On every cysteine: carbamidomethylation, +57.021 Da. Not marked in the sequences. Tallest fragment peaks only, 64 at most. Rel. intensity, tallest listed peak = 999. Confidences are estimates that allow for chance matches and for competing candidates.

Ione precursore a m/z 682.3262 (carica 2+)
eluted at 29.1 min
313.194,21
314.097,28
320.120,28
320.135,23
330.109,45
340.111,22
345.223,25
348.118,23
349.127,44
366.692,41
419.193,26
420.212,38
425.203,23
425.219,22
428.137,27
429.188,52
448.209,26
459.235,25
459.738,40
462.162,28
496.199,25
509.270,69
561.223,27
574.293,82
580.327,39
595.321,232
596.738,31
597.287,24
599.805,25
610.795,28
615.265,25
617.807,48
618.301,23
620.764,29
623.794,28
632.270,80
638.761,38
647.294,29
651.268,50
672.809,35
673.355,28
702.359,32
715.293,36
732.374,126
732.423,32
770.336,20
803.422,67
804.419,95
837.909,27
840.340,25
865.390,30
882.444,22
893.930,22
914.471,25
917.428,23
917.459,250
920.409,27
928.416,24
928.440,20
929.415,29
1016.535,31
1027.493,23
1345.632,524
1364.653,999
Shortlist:
1. ESMVNAHSYGIR - very strong
Mass error: +2.1 ppm
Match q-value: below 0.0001
Species: Flavobacterium johnsoniae
Neutral mass: 1362.638 Da
Residues the ladder does not order: S8-Y9, G10-R12
Matched peaks: 330.109 -> b3-18 | 345.223 -> y3 | 348.118 -> b3 | 366.692 -> y6(2+) | 429.188 -> b4-18 | 459.235 -> y8(2+) | 561.223 -> b5 | 574.293 -> y10(2+) | 595.321 -> y5 | 617.807 -> y11(2+) | 632.270 -> b6 | 732.374 -> y6 | 803.422 -> y7 | 917.459 -> y8 | 1016.535 -> y9

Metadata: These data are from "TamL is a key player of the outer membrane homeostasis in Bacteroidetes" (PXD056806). Organism(s): Flavobacterium johnsoniae. Recorded for this sample: medium: CYE medium. Digestion enzyme: trypsin. The instrument was timsTOF Pro.